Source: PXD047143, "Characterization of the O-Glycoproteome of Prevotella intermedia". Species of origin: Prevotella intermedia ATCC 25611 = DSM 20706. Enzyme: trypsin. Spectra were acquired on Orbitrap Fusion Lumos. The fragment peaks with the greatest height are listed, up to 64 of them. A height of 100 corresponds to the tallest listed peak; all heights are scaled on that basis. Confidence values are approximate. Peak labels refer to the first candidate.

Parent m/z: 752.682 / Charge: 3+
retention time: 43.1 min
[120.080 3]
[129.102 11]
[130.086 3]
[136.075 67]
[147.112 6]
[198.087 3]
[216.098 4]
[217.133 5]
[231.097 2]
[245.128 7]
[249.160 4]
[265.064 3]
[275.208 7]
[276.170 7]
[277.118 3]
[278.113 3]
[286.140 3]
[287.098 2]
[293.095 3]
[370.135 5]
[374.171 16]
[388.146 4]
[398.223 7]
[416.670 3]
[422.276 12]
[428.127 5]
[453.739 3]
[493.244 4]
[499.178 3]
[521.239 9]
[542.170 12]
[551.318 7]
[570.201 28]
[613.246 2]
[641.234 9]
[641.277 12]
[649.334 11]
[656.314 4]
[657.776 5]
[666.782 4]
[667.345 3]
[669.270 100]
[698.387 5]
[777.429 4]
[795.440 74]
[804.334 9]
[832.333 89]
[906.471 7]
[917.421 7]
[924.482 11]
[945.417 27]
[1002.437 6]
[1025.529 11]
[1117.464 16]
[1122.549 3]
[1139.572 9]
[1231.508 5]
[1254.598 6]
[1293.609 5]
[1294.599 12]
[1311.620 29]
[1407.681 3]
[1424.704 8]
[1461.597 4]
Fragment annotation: -
Leading candidate: not identified
Measured neutral mass: 2255.024 Da